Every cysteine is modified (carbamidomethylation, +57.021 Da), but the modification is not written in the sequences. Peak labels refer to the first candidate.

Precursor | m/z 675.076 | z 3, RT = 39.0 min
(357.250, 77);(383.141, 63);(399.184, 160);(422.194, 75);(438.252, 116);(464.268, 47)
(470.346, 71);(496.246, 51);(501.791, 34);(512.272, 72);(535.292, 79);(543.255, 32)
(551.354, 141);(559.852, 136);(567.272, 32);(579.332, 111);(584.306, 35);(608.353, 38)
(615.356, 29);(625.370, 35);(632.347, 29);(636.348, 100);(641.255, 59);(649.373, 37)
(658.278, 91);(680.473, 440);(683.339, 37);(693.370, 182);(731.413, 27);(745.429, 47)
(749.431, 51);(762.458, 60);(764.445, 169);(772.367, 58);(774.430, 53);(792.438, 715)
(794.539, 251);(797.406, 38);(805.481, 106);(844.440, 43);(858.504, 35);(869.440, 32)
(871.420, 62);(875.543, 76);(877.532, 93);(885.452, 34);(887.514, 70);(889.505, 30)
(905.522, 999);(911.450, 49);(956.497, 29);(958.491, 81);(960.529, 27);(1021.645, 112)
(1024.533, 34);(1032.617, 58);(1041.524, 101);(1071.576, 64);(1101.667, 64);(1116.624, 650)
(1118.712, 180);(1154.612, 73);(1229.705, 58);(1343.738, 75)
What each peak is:
  357.250 y3
  680.473 y6
  1021.645 y9
  559.852 y10²⁺
  579.332 b6
  636.348 b7
  693.370 b8
  792.438 b9
  905.522 b10
  501.791 b11²⁺
  1116.624 b12
  1229.705 b13
  615.356 b13²⁺
  1343.738 b14
  1101.667 y10-NH3
  774.430 b9-H2O
  887.514 b10-H2O
  608.353 a7
  764.445 a9
  877.532 a10
  649.373 PNINPI internal
Proposed peptide: GVTIAHGGVLPNINPILLPK
Confidence: secure, 99%
Modifications: none; Formula: C94H159N25O24; Calculated monoisotopic mass: 2022.1990 Da; Bonds covered: 10 of 19; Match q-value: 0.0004; Precursor neutral mass: 2022.206 Da; Stretches of unproven order: G1-H6, P15-L17, L18-K20
Looks chimeric with: KAEAGGDELLGLPLESQQPA, 3+, precursor 675.02. Ions: y8 869.440, b9 871.420, b11 1041.524, b12 1154.612

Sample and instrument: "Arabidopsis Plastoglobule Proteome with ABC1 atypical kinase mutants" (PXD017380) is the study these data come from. Sample from Arabidopsis thaliana. Sample details: strain: Col-0; time: 2.5 weeks growth; medium: soil, 16 hour photoperiod. Digest: trypsin. Run on Q Exactive.